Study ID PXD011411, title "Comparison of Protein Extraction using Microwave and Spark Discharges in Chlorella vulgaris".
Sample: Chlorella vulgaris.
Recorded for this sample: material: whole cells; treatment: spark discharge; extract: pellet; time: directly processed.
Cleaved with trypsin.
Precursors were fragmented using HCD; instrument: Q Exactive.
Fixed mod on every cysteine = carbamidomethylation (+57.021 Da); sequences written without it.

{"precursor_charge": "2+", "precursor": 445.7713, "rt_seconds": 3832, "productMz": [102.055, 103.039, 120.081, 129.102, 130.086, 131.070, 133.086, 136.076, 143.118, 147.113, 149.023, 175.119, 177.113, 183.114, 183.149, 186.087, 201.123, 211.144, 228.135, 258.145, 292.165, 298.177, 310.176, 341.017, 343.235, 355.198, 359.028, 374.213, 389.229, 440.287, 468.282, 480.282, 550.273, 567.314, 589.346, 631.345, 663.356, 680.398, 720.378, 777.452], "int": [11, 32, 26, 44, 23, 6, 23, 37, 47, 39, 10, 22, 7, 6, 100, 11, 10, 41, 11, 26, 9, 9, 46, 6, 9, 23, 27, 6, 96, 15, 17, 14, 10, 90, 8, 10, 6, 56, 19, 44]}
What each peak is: y1 = 147.11 | y2 = 310.18 | y4 = 480.28 | y5 = 567.31 | y6 = 680.40 | y7 = 777.45 | y7(2+) = 389.23 | b2 = 211.14 | b5 = 468.28 | y1-18 = 129.10 | y1-17 = 130.09 | y2-18 = 292.17 | a2 = 183.15 | a5 = 440.29 | int(IS-18) = 183.11 | int(IS) = 201.12 | int(ISG) = 258.15 | int(PIS) = 298.18 | int(PISG) = 355.20 | int(PISGIY) = 631.35 | immonium Y = 136.08
Best hit: LPISGIYK [0.99]
Elemental formula: C43H71N9O11
Calculated monoisotopic mass: 889.5273 Da
Protein match: Tr-type G domain-containing protein (D9Q98_006853, A0A9D4TJ30)
Location: 261-268
Species: Chlorella vulgaris
Order not fixed by the main ion series: none